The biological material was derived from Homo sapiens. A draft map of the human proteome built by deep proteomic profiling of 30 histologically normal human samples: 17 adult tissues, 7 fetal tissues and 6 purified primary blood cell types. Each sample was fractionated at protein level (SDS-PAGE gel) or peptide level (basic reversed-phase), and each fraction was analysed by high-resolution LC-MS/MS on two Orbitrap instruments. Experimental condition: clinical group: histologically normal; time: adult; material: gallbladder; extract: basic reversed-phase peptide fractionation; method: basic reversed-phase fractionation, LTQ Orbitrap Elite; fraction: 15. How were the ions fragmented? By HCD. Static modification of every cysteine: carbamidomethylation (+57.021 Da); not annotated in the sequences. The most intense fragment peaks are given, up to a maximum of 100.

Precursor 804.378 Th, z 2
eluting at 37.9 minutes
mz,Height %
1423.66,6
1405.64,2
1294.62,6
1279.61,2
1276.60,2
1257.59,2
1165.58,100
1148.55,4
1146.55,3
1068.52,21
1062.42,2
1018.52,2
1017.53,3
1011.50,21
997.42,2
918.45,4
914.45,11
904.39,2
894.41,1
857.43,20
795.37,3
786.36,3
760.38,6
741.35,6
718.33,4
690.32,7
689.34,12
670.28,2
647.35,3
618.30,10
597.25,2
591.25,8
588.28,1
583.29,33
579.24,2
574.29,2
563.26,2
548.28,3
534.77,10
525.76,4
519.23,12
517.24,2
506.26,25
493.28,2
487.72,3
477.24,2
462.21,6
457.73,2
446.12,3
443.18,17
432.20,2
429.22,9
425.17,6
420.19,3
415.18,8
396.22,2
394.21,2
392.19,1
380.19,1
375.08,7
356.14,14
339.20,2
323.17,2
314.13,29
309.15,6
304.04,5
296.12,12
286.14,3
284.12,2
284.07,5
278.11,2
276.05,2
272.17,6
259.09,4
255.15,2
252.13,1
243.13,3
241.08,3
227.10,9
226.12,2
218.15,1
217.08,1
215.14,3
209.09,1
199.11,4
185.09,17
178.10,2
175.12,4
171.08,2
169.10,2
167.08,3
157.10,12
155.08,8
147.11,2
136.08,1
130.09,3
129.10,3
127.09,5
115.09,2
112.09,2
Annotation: 112.09 imm R-NH3, 127.09 int(PG-CO), 155.08 int(PG), 157.10 a2+, 167.08 b2-H2O+, 169.10 int(PA), 175.12 y1+, 185.09 b2+, 199.11 int(PE-CO), 209.09 int(PE-H2O), 226.12 int(GPA), 227.10 int(PE), 241.08 int(EE-H2O), 252.13 int(PGP), 255.15 y2-NH3+, 259.09 int(EE), 272.17 y2+, 284.12 int(EPG), 286.14 a3+, 296.12 b3-H2O+, 309.15 int(PGPG), 314.13 b3+, 323.17 int(PGPA), 339.20 int(PAAV), 356.14 int(PEE), 394.21 int(PGPAA), 415.18 a4+, 425.17 b4-H2O+, 429.22 y8++, 432.20 y3+, 443.18 b4+, 457.73 y9++, 477.24 int(PGPGPA), 493.28 int(PGPAAV), 506.26 y10++, 519.23 y4+, 525.76 y11-H2O++, 534.77 y11++, 574.29 y12-H2O++, 579.24 b6-H2O+, 583.29 y12++, 597.25 b6+, 618.30 y5+, 689.34 y6+, 760.38 y7+, 795.37 prec-H2O++, 857.43 y8+, 914.45 y9+, 1011.50 y10+, 1068.52 y11+, 1148.55 y12-NH3+, 1165.58 y12+, 1294.62 y13+, 1405.64 y14-H2O+, 1423.66 y14+
Suggested sequence: SPEEPGPGPAAVSCPR (confidence 0.99)
Modifications: only the fixed ones | Chemical formula: C67H106N20O24S | Theoretical neutral mass: 1606.7410 Da | Explained intensity: 80% | Backbone bonds with an ion: 14 of 15 | Protein match: Podocan (PODN, Q7Z5L7) | Species: Homo sapiens | Neutral mass: 1606.741 Da